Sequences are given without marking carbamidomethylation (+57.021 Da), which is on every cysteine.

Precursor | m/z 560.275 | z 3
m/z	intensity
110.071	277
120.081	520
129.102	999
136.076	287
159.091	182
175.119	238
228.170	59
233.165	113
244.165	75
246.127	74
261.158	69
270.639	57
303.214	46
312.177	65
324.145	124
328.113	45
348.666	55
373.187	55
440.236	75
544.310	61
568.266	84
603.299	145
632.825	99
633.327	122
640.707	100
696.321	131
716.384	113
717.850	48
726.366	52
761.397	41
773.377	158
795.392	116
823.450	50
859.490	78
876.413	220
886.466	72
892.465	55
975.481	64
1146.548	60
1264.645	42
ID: LGTGGFGNVCLYQHR 99%
Mods: only the fixed ones | Formula: C73H111N23O21S | Bonds covered: 8 of 14 | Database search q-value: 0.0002 | From protein: Inhibitor of nuclear factor kappa-B kinase subunit alpha (CHUK, O15111) | Organism: Homo sapiens | Precursor neutral mass: 1677.803 Da
Assignments: y1+ = 175.119; y2+ = 312.177; y3+ = 440.236; y4+ = 603.299; y5+ = 716.384; y6+ = 876.413; y7+ = 975.481; y9+ = 1146.548; a3+ = 244.165; VCL internal = 373.187; immonium H = 110.071; immonium F = 120.081; immonium Y = 136.076

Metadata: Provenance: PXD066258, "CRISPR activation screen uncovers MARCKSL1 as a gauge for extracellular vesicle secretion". Material from Homo sapiens was analysed. Proteolytic enzyme: trypsin. Fragmentation | HCD.